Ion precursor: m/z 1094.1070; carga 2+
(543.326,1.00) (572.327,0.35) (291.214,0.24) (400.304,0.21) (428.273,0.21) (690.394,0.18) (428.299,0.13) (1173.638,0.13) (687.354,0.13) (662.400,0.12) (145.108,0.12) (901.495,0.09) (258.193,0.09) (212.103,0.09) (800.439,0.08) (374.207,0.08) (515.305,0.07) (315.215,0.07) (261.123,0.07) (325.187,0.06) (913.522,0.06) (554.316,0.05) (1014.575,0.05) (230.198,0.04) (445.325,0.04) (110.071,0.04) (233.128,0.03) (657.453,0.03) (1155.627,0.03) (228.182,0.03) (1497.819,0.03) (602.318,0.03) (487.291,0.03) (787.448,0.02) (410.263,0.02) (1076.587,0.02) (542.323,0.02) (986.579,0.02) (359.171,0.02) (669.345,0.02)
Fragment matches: 291.21 = y1, 428.27 = y2, 515.31 = y3, 572.33 = y4, 687.35 = y5, 800.44 = y6, 913.52 = y7, 1076.59 = y8, 1173.64 = y9, 1497.82 = y12, 258.19 = b1, 315.22 = b2, 428.30 = b3, 543.33 = b4, 690.39 = b5, 787.45 = b6, 901.50 = b7, 1014.58 = b8, 410.26 = y2-H2O, 554.32 = y4-H2O, 669.35 = y5-H2O, 1155.63 = y9-H2O, 230.20 = a1, 400.30 = a3, 662.40 = a5, 986.58 = a8, 212.10 = PN internal, 233.13 = PY-CO internal, 261.12 = PY internal, 325.19 = PNL internal, 359.17 = FPN internal, 374.21 = LPY internal, 487.29 = LPYL internal, 602.32 = PYLID internal, 110.07 = immonium H, 145.11 = whole tag
Likeliest peptide: (itraq4)-LGLDFPNLPYLIDGSHK(itraq4), high, 99%
Calculated mass: 2186.1979 Da
Precursor error: +0.7 ppm
Explained intensity: 97%
Cleavages seen: 16 of 16
Neutral mass: 2186.199 Da
Residues whose order the peaks leave open: none

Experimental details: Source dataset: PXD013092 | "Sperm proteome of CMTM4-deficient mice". The sample was taken from Mus musculus. Sample details: material: sperm; itraq mix: Cmtm4 knockout and wild type. Digestion of the proteins employed trypsin. Source instrument: Q Exactive.